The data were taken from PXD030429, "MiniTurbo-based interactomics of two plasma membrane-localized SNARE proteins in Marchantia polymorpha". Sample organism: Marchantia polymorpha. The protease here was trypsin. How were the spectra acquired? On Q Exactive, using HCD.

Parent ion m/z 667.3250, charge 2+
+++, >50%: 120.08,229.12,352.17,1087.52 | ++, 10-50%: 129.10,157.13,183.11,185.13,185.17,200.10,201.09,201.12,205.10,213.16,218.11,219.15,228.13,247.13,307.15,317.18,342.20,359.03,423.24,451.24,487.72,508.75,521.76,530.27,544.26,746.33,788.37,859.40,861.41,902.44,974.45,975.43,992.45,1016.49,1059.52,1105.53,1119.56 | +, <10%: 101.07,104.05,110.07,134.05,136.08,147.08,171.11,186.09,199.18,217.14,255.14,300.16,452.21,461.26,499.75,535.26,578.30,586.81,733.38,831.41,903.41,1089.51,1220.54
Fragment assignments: immonium M at 104.05, y1 at 134.05, a2 at 201.12, b2 at 229.12, y2 at 247.13, y3-H2O at 300.16, b3 at 342.20, y9-H2O 2+ at 487.72, b9-H2O 2+ at 499.75, b9 2+ at 508.75, b10-H2O 2+ at 535.26, b10 2+ at 544.26, y8 at 861.41, b8 at 902.44, y9-H2O at 974.45, y9-NH3 at 975.43, y9 at 992.45, b9 at 1016.49, a10 at 1059.52, b10 at 1087.52, y10 at 1105.53
Assignment: LDLMDRGTNALD - near certain, 99%
Mods: none
Chemical formula: C54H92N16O21S
Monoisotopic mass: 1332.6344 Da
Precursor mass error: +0.8 ppm
Cleavages seen: 7 of 11
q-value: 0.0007
Cleavage: one end was not made by the enzyme